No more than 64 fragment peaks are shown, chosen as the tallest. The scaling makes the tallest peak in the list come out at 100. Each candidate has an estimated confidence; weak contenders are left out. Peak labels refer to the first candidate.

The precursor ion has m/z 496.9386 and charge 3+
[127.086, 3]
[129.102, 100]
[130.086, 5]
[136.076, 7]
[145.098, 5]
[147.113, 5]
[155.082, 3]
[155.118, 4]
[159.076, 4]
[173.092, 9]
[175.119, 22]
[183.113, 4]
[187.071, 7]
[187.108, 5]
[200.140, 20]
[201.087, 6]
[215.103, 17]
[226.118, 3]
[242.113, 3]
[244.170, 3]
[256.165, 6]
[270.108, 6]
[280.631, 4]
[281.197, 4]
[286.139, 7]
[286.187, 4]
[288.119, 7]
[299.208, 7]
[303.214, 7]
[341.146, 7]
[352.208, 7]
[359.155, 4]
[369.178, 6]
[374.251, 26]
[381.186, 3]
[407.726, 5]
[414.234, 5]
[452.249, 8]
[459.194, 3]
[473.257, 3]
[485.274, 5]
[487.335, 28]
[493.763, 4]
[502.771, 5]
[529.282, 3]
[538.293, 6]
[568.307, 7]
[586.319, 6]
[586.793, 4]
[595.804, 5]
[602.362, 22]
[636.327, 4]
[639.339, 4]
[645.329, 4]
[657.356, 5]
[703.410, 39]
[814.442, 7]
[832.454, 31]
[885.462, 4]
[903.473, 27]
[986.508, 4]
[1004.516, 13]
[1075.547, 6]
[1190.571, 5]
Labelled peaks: 175.119 -> y(1), 303.214 -> y(2), 374.251 -> y(3), 487.335 -> y(4), 244.170 -> y(4) 2+, 602.362 -> y(5), 703.410 -> y(6), 352.208 -> y(6) 2+, 832.454 -> y(7), 452.249 -> y(8) 2+, 502.771 -> y(9) 2+, 538.293 -> y(10) 2+, 595.804 -> y(11) 2+, 473.257 -> y(13) 3+, 200.140 -> b(2), 299.208 -> b(3), 414.234 -> b(4), 485.274 -> b(5), 586.319 -> b(6), 657.356 -> b(7), 286.187 -> y(2)-NH3, 814.442 -> y(7)-H2O, 407.726 -> y(7)-H2O 2+, 493.763 -> y(9)-H2O 2+, 529.282 -> y(10)-H2O 2+, 636.327 -> y(12)-H2O 2+, 183.113 -> b(2)-NH3, 281.197 -> b(3)-H2O, 568.307 -> b(6)-H2O, 145.098 -> int(AT-CO), 155.082 -> int(AT-H2O), 159.076 -> int(DA-CO), 173.092 -> int(AT), 187.071 -> int(DA), 187.108 -> int(VD-CO), 201.087 -> int(AE), 215.103 -> int(VD), 270.108 -> int(DAT-H2O), 286.139 -> int(VDA), 288.119 -> int(DAT), 359.155 -> int(DATA)
Proposed sequence: AKVDATAETDLAKR
Conf.: near certain, 99%
Elemental formula: C62H109N19O23 | Precursor mass error: -0.3 ppm | From protein: Protein disulfide-isomerase A4 (PDIA4, P13667) | Location: 233-246 | Protein's organism: Homo sapiens | Order not fixed by the main ion series: none

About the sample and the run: The material is from Homo sapiens. MS2 fragmentation method: HCD.